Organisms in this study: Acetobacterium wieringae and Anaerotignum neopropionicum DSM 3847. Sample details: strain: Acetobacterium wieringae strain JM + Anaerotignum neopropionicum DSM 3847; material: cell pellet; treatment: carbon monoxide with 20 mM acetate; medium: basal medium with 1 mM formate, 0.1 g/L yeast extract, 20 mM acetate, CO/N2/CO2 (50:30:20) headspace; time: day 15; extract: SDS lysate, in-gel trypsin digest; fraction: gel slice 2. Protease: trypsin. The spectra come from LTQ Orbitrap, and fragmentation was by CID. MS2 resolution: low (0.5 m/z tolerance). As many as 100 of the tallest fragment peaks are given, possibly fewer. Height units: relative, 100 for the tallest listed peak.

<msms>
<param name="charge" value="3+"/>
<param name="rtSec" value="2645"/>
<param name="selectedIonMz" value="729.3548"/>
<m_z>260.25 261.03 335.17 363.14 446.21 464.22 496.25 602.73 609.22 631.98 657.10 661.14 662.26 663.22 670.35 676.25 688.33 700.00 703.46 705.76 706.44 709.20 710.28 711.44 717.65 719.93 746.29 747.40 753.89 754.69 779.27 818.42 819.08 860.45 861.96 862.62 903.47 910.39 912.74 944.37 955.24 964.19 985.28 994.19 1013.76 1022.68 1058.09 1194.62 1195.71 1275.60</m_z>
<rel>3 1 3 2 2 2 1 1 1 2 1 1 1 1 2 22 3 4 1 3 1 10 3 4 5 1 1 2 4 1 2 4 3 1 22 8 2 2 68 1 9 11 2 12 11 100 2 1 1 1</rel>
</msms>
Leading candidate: AAGYTSEMIDDSLESLKDIK (0.99)
PTMs: none
Monoisotopic mass: 2185.0460 Da
Precursor mass error: -1.6 ppm
Share of listed intensity explained: 79%
Species: Anaerotignum neopropionicum
Measured neutral mass: 2185.043 Da
Residues the ladder does not order: D10-D18, I19-K20
Assigned peaks:
* 1022.68 = y18(2+)
* 912.74 = y16(2+)
* 676.25 = y18-H2O(3+)
* 861.96 = y15(2+)
* 994.19 = y17(2+)
* 1013.76 = y18-H2O(2+)
* 964.19 = b18(2+)
* 955.24 = b18-H2O(2+)
* 753.89 = y13(2+)
* 818.42 = y14(2+)
* 335.17 = a4
* 260.25 = y2
* 705.76 = y19(3+)
* 688.33 = y12(2+)
* 363.14 = b4
* 1058.09 = y19(2+)
* 631.98 = y11(2+)